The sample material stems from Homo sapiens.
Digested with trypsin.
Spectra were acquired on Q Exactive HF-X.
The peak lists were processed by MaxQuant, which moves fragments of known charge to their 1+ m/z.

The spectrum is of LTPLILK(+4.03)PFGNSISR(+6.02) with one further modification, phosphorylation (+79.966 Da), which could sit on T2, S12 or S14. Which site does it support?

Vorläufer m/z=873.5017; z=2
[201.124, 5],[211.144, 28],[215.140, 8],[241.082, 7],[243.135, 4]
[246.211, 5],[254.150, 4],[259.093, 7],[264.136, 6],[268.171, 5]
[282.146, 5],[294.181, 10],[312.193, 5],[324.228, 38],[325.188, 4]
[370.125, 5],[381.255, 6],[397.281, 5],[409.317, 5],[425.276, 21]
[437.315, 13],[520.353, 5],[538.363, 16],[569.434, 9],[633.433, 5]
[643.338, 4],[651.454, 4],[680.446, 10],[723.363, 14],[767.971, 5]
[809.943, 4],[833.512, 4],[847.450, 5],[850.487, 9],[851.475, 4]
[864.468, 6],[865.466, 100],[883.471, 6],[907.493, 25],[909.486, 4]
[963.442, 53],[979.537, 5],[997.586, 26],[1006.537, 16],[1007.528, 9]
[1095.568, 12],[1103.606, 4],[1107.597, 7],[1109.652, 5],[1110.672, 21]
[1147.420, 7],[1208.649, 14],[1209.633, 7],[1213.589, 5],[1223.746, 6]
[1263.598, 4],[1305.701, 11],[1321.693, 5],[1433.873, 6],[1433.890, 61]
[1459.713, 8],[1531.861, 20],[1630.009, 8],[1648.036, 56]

Placement on S12 fits y(2) at 268.171 and y(3) at 381.255; placement on S14 does not. With the modification on S12 there is a fit to b(4) at 425.276, y(8) at 963.442 and y(13) at 1531.861; with it on T2 there is not. The site turns out to be S12: LTPLILK(+4.03)PFGNS(+79.97)ISR(+6.02).

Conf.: 98%
What each peak is: int(IS) 201.124; int(PL) 211.144; b(2) 215.140; int(LK(+4.03)) 246.211; y(2) 268.171; b(3)-H2O 294.181; b(3) 312.193; int(PLI) 324.228; y(3) 381.255; a(4) 397.281; b(4) 425.276; int(PLIL) 437.315; b(5)-H2O 520.353; b(5) 538.363; int(PLILK(+4.03)) 569.434; b(6)-H2O 633.433; b(6) 651.454; y(14)-H3PO4++ 767.971; y(8)-H3PO4 865.466; y(8) 963.442; y(9)-H3PO4 997.586; y(9) 1095.568; y(10)-H3PO4 1110.672; y(10) 1208.649; y(11)-H3PO4 1223.746; y(13)-H3PO4 1433.890; y(13) 1531.861